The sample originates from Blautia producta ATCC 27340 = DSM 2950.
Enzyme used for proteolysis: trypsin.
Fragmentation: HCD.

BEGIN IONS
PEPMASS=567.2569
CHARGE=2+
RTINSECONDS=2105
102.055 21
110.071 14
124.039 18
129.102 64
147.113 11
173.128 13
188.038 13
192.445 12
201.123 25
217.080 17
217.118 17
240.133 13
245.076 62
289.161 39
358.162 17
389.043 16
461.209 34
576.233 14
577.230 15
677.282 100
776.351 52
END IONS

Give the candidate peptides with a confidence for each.
EDIVTN(+0.98)GDNR
Certainty: high

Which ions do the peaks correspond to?
y6: 677.28
b2: 245.08
y7: 776.35
y2: 289.16
y4: 461.21
internal-VT: 201.12
a1: 102.06
b3: 358.16
a2: 217.08
y5: 576.23
internal-VT-CO: 173.13

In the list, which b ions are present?
b2 and b3.

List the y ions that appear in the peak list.
y2, y4, y5, y6 and y7.

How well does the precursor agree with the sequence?
The error is -0.4 ppm, given a calculated m/z of 567.2571.

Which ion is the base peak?
That peak, m/z 677.282, is y6: the last 6 residues (TNGDNR), charge 1+.